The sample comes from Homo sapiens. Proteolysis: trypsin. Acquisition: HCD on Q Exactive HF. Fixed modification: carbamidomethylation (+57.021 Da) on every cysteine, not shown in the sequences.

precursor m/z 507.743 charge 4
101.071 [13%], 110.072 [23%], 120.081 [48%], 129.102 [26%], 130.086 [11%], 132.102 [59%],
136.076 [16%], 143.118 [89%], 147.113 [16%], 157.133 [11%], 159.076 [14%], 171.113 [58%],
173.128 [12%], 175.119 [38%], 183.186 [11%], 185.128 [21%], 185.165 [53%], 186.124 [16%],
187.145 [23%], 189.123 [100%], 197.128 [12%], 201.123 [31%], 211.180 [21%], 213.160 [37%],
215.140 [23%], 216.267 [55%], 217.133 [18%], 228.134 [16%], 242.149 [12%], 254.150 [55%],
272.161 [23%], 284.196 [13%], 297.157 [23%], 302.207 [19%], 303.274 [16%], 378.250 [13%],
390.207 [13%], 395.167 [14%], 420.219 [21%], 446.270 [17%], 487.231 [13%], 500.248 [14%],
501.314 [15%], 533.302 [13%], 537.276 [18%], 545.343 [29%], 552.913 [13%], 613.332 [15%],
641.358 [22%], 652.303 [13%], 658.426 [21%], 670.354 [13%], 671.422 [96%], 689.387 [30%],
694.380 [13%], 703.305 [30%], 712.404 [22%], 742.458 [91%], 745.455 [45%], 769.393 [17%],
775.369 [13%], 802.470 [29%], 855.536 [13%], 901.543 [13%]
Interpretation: AKLAEQAERYDDM[Oxidation]AAAMK
Posterior probability: 50%
Lower-ranked matches: AKLAEQAERYDDMAAAM[Oxidation]K (10%); other (40%)
Neutral mass: 2026.943 Da
Peak assignments (top candidate): [(101.071, "imm. Q"), (129.102, "y1-18"), (130.086, "y1-17"), (136.076, "imm. Y"), (147.113, "y1"), (420.219, "y4"), (641.358, "b6"), (694.380, "b7-18"), (712.404, "b7")]